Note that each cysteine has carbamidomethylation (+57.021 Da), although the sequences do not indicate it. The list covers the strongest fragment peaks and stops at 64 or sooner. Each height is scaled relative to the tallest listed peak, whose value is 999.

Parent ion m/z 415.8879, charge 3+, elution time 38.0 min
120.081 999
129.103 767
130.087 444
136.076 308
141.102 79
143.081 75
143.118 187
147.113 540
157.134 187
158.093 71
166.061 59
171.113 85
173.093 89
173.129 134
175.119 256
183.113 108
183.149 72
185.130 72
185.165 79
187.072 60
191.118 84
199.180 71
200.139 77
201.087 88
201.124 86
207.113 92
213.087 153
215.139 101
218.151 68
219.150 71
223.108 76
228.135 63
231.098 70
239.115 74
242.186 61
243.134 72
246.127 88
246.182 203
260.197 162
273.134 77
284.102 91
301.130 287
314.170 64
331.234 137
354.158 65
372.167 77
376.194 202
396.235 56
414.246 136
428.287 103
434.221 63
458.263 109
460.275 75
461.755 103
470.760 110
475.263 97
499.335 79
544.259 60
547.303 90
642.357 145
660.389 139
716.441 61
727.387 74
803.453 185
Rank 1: AAYHTEIEALK
How sure: 0.99
PTMs: none
Formula: C56H88N14O18
Calculated mass: 1244.6401 Da
Bonds covered: 7 of 10
Peak annotations: [(129.10, "y1-H2O"), (147.11, "y1"), (130.09, "y1-NH3"), (136.08, "imm. Y"), (803.45, "y7"), (260.20, "y2"), (331.23, "y3"), (470.76, "y8++"), (461.76, "y8-H2O++"), (372.17, "int(AYH)"), (143.08, "b2"), (460.28, "y4"), (314.17, "int(IEA)"), (242.19, "y2-H2O")]

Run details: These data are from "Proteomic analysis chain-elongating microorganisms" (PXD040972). Experimental condition: organism: Clostridium kluyveri-dominated enrichment culture; material: cell pellet; medium: mineral medium. enzyme=trypsin. MS instrument: Q Exactive | fragmentation: HCD.